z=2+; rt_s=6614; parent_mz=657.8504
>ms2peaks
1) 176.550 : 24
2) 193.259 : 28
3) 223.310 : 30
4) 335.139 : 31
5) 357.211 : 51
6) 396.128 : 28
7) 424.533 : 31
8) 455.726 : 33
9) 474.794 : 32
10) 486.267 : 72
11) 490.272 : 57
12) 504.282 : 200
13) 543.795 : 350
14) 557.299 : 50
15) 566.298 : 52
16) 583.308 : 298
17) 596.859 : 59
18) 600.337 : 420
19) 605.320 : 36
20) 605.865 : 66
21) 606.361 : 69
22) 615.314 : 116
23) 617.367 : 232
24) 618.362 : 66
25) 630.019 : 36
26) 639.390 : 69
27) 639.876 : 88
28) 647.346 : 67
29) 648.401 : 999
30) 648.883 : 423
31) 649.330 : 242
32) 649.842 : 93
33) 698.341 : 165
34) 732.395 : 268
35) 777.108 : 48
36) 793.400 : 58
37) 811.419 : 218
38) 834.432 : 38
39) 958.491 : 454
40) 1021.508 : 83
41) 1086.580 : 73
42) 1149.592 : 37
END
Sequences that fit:
- DLKFIDTTSKF [99%]
Modified residues: none; Calculated monoisotopic mass: 1313.6867 Da; Share of listed intensity explained: 55%; Bond coverage: 7 of 10; Source protein: Large ribosomal subunit protein uL3 (RPL3, P39023); Residues: 364-374
Interpreted peaks: 583.308: y5, 698.341: y6, 811.419: y7, 958.491: y8, 1086.580: y9, 543.795: y9^2, 600.337: y10^2, 357.211: b3, 504.282: b4, 617.367: b5, 732.395: b6, 1021.508: b9, 793.400: y7-H2O, 486.267: b4-H2O, 566.298: b10-H2O^2, 649.330: parent-NH3^2

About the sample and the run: This sample is of Homo sapiens origin. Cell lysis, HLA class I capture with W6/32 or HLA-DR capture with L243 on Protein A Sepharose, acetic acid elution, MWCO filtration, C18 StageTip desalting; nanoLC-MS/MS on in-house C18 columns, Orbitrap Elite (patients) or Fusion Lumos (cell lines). Data were acquired on peptides that had not been treated with a protease. Fragmentation was done with CID.